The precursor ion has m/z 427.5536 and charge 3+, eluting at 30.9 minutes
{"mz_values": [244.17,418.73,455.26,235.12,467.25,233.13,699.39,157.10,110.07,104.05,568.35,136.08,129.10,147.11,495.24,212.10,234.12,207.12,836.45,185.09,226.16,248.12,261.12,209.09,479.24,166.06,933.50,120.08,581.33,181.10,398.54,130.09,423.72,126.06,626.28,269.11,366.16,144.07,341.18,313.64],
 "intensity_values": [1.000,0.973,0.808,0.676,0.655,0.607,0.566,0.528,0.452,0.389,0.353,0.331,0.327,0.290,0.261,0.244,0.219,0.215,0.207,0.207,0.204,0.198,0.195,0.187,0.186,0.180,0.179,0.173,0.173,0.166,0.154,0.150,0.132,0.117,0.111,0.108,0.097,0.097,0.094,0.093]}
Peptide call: SPYPHMLPNPK
Assignment confidence: very strong
Other contenders: none close
Modifications: none; Molecular formula: C59H89N15O15S; Monoisotopic mass: 1279.6383 Da; Precursor error: +0.5 ppm; Intensity explained: 86%; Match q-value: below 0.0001; Protein's organism: Gibberella zeae; Observed mass: 1279.639 Da; Order not fixed by the main ion series: P8-N9
Peaks accounted for: 244.17 [y_2], 418.73 [y_7²⁺], 455.26 [y_4], 235.12 [internal-PH], 467.25 [y_8²⁺], 233.13 [internal-PY-CO], 699.39 [y_6], 157.10 [a_2], 110.07 [immonium H], 104.05 [immonium M], 568.35 [y_5], 136.08 [immonium Y], 129.10 [y_1-H2O], 147.11 [y_1], 495.24 [internal-PYPH], 212.10 [internal-PN], 207.12 [internal-PH-CO], 836.45 [y_7], 185.09 [b_2], 226.16 [y_2-H2O], 261.12 [internal-PY], 479.24 [internal-PHML], 933.50 [y_8], 398.54 [y_10³⁺], 130.09 [y_1-NH3], 626.28 [internal-PYPHM], 269.11 [internal-HM], 366.16 [internal-PHM], 341.18 [y_3-NH3]

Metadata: Sampled organism(s): Fusarium graminearum. The sample: extract: stress granule-enriched fraction. Proteolysis was carried out with trypsin. Measurements were performed with Q Exactive as the instrument.